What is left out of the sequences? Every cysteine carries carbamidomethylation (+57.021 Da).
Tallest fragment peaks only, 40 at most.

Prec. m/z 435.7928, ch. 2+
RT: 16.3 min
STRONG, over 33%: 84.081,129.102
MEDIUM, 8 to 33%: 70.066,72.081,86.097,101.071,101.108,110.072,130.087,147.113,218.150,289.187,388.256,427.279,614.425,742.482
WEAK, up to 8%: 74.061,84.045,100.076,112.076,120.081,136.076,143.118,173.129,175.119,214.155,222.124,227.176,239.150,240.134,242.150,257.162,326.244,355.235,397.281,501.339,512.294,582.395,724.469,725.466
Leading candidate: KQLLVAAK (0.99)
Explained intensity: 82% | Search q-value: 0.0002 | Protein match: 4-hydroxy-3-methylbut-2-enyl diphosphate reductase (ispH, B0MJ43)
Fragment matches:
mz,ion
84.081,Imm-K-NH3
129.102,y1-H2O
86.097,Imm-L/I
147.113,y1
72.081,Imm-V
130.087,y1-NH3
614.425,y6
289.187,y3
218.150,y2
427.279,precursor-NH3 2+
742.482,y7
101.071,Imm-Q
101.108,a1
388.256,y4
501.339,y5
355.235,internal QLL
240.134,b2-NH3
84.045,Imm-Q-NH3
239.150,b2-H2O
227.176,internal LL
242.150,internal QL
397.281,internal LLVA
724.469,b7
257.162,b2
326.244,internal LLV
582.395,b5
214.155,internal QL-CO

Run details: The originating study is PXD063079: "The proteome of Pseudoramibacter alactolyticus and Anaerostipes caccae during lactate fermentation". The study's record names Anaerostipes caccae and Pseudoramibacter alactolyticus. Experimental condition: material: cells; time: mid-exponential phase. Enzymatic digestion was performed using trypsin. Measured on Q Exactive (HCD).